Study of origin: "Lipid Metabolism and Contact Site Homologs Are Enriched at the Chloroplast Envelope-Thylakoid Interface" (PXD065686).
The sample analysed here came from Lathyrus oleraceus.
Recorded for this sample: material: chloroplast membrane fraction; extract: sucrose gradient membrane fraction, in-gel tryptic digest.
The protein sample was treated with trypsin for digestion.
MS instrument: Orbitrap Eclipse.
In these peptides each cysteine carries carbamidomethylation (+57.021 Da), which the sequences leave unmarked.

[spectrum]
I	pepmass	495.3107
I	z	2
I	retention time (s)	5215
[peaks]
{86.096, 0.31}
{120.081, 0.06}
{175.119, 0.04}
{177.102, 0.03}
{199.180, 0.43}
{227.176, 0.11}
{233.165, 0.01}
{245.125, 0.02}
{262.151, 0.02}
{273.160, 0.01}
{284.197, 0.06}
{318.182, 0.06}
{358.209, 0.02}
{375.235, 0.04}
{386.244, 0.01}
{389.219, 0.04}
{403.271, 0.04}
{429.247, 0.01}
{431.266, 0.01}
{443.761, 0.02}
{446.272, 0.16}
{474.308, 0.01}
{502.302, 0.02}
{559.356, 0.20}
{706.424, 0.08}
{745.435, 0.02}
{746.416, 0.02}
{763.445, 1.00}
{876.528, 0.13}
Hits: {"LLGFLALSR": "99%"}
Calculated mass: 988.6070 Da
Precursor mass error: -0.1 ppm
Matched intensity: 96%
Bond coverage: 8 of 8
Observed mass: 988.607 Da
Stretches of unproven order: none
Annotation:
ion	m/z
L/I immonium	86.096
F immonium	120.081
y1	175.119
a2	199.180
b2	227.176
y2-17	245.125
y2	262.151
b3	284.197
internal LGF	318.182
y3-17	358.209
y3	375.235
internal GFLA	389.219
a4	403.271
y4-17	429.247
b4	431.266
y4	446.272
y5	559.356
y6	706.424
y7-18	745.435
y7-17	746.416
y7	763.445
y8	876.528